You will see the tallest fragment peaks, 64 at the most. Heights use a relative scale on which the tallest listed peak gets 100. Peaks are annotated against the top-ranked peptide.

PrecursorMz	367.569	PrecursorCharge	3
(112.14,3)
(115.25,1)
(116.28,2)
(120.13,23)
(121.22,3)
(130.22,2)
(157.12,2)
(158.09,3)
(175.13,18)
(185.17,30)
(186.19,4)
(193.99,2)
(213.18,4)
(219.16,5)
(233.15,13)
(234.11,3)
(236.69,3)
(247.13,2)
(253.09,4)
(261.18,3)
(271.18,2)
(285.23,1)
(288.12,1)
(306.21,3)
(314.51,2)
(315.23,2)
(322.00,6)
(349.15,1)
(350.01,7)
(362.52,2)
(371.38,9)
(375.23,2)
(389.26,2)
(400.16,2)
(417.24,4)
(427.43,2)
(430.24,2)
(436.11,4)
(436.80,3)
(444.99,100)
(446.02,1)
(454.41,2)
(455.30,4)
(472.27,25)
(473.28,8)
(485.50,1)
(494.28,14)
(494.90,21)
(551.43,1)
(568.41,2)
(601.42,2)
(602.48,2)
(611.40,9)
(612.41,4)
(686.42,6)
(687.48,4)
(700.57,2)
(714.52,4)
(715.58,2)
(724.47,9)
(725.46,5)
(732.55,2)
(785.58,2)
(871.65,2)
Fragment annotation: 175.13 = y1 +R, 472.27 = y4 +PSL, 236.69 = y4^2, 371.38 = y6^2 +LR, 444.99 = y7^2 +F, 494.28 = y8^2 +V, 213.18 = b2 +LV, 158.09 = y1-NH3, 724.47 = y6-NH3, 185.17 = a2, 611.40 = b5-H2O or y5-NH3, 120.13 = Imm-F, 725.46 = y6-NH3+i
Ranking:
#1 LVFLRPSLR, 0.99
Modified residues: none; Molecular formula: C52H89N15O11; Bonds covered: 5 of 8; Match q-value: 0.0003; Measured neutral mass: 1099.685 Da; Residues whose order the peaks leave open: L4-R5, P6-L8

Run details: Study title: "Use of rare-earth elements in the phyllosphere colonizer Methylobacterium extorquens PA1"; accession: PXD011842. Biological source: Methylorubrum extorquens PA1. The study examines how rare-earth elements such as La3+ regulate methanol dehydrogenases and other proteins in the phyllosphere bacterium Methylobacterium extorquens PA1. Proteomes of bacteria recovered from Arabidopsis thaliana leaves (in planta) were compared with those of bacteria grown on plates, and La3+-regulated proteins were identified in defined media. Sample conditions: strain: PA1; material: bacterial cells. The sample was digested using trypsin. Spectra were acquired by HCD fragmentation; the instrument was Orbitrap Fusion. Fragments were measured at unit resolution, so match them within 0.5 m/z.